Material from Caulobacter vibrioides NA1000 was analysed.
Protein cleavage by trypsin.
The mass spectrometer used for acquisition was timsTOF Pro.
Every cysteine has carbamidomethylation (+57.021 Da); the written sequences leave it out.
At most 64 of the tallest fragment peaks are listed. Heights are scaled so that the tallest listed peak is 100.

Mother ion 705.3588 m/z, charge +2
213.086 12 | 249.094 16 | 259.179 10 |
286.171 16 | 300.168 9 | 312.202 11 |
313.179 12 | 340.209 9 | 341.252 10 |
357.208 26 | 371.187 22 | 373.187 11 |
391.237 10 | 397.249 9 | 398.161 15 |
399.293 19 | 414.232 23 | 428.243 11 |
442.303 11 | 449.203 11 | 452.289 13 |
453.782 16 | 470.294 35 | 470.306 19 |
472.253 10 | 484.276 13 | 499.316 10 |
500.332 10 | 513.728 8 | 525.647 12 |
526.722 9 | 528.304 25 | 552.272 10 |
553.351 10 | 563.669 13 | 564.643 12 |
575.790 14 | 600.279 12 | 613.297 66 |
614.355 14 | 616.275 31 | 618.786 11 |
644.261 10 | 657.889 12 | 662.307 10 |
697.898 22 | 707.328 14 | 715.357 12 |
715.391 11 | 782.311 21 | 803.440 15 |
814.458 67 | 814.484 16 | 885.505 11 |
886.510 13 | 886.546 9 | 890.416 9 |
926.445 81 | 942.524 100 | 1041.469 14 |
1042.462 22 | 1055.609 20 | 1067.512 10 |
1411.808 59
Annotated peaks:
616.275 y5
926.445 y8 +PNV
1041.469 y9 +D
613.297 y11++ +LA
484.276 b5
Call: IALADPNVM[+15.9949]AHLE
Posterior probability: 0.80
Close rivals: anything else, 0.20
Measured neutral mass: 1408.703 Da